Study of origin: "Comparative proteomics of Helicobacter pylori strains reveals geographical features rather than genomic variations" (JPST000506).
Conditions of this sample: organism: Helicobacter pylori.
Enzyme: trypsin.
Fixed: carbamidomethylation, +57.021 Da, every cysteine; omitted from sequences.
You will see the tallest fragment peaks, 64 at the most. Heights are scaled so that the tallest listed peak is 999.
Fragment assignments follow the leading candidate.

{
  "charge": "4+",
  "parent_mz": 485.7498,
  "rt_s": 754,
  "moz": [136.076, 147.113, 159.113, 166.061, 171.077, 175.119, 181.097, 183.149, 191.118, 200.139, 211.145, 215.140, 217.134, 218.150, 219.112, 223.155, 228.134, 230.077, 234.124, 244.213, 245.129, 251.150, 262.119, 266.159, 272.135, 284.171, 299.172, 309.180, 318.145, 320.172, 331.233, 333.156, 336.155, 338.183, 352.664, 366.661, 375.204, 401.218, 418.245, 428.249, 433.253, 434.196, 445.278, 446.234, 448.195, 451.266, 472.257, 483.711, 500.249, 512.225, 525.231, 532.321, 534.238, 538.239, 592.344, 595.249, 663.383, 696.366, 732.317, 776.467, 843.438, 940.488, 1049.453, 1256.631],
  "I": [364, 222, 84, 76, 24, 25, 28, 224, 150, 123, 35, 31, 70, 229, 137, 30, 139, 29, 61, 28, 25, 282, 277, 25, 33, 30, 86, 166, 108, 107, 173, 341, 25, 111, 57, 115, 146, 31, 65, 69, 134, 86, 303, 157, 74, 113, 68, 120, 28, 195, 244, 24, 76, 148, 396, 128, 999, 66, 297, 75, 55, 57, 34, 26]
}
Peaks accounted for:
y6 663.38
y5 592.34
imm(Y) 136.08
AFN internal 333.16
y4 445.28
b6 732.32
FN internal 262.12
b9-H2O²⁺ 525.23
y2 218.15
PI-CO internal 183.15
y1 147.11
y3 331.23
AF-CO internal 191.12
b4 538.24
FNL internal 375.20
NL internal 228.13
AF internal 219.11
b5 595.25
y2-H2O 200.14
b8²⁺ 483.71
b6²⁺ 366.66
YAT-H2O internal 318.15
NLA internal 299.17
b9²⁺ 534.24
y7 776.47
b7²⁺ 448.20
y4-NH3 428.25
FN-CO internal 234.12
PI internal 211.15
b9-H2O 1049.45
b2 272.14
YAT internal 336.16
Top candidate: DREHGHYATPIAFNLAK (confident, 99%)
Modifications: none
Theoretical neutral mass: 1938.9700 Da
Mass error: +0.0 ppm
Explained intensity: 72%
From protein: Arginine--tRNA ligase (argS, P56128)
Organism: Helicobacter pylori
Order taken from the database: D1-R2, E3-H4